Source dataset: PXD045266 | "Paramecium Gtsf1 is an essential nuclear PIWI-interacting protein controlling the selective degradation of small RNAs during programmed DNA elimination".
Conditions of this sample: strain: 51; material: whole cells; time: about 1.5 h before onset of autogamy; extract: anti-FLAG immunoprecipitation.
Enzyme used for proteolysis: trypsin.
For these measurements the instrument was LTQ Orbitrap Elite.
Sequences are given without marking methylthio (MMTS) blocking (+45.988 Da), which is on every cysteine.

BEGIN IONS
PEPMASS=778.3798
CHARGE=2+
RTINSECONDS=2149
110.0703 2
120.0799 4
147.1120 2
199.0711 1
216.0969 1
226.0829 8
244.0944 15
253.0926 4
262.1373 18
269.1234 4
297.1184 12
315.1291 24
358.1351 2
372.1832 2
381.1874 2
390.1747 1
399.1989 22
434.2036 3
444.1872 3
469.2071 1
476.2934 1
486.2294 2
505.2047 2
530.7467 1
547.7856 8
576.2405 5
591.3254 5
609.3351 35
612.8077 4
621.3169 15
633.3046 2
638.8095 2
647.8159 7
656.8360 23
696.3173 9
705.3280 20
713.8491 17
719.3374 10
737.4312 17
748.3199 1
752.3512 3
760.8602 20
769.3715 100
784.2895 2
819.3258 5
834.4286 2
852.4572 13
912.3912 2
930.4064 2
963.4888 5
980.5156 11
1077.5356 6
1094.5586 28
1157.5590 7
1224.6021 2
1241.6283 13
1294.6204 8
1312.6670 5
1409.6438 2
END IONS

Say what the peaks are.
parent-18^2+: 769.3715
y5: 609.3351
y9: 1094.5586
b3: 315.1291
y11^2+: 656.8360
y3: 399.1989
b12^2+: 705.3280
y2: 262.1373
y6: 737.4312
y10^2+: 621.3169
b2: 244.0944
y10: 1241.6283
y7: 852.4572
b3-18: 297.1184
y8: 980.5156
b12-18^2+: 696.3173
y9^2+: 547.7856
b11: 1294.6204
b2-18: 226.0829
b10: 1157.5590
b11^2+: 647.8159
y9-17: 1077.5356
y11: 1312.6670
y5-18: 591.3254
b7: 819.3258
b5: 576.2405
y8-17: 963.4888
imm. F: 120.0799
internal-HD: 253.0926
y10-17^2+: 612.8077
b4-18: 444.1872
y1: 147.1120
internal-NQD: 358.1351
y10-17: 1224.6021
internal-FNQD: 505.2047
y3-18: 381.1874
imm. H: 110.0703
b11-18^2+: 638.8095
b12: 1409.6438
internal-NQDK: 486.2294
a2: 216.0969
internal-FNQ: 390.1747

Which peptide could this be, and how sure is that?
ENAFNQDKPIHDK 99%

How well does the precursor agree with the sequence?
We calculate m/z 778.3786, so the error is +1.5 ppm.

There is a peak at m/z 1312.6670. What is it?
The peak at m/z 1312.6670 is the ion y11, which here means the last 11 residues (AFNQDKPIHDK), charge 1+.

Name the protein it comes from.
Uncharacterized protein (POCTA_138.1.T0090058, A0A8S1SCR8, Paramecium octaurelia), residues 4131 to 4143; the same sequence is also encoded elsewhere (other genes: 2).

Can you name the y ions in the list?
y1, y2, y3, y5, y6, y7, y8, y9, y10 and y11.